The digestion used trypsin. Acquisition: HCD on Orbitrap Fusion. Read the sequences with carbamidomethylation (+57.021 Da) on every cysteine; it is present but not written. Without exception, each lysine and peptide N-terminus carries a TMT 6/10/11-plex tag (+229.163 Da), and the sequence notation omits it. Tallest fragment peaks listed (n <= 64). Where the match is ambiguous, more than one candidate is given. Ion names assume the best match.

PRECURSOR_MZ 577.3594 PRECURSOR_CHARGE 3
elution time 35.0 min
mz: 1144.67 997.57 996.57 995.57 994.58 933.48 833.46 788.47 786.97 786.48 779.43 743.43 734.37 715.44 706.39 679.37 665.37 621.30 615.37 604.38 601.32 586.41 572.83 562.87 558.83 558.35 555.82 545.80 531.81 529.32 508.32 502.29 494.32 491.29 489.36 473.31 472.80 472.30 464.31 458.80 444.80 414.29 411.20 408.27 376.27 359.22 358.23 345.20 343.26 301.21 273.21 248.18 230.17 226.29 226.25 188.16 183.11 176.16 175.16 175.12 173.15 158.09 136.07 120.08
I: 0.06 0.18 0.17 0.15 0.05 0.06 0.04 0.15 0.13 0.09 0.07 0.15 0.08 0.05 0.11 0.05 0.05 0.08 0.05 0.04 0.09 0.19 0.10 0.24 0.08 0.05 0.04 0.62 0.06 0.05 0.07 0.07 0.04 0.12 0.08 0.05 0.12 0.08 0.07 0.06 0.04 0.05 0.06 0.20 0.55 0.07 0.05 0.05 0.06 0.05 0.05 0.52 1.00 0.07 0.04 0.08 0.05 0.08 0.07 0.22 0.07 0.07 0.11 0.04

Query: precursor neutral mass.
Computed: 1729.056 Da. Method: (m/z − 1.00728) × 3.

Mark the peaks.
376.27 [y1+], 489.36 [y2+], 586.41 [y3+], 358.23 [y4++], 408.27 [b3++], 472.80 [b4++], 508.32 [b5++], 1144.67 [b6+], 572.83 [b6++], 230.17 [tag ion]

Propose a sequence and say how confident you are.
{"KLDEAEPLK": "99%"}

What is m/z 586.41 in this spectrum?
m/z 586.41 is labelled y3+, which refers to the last 3 residues (PLK), charge 1+.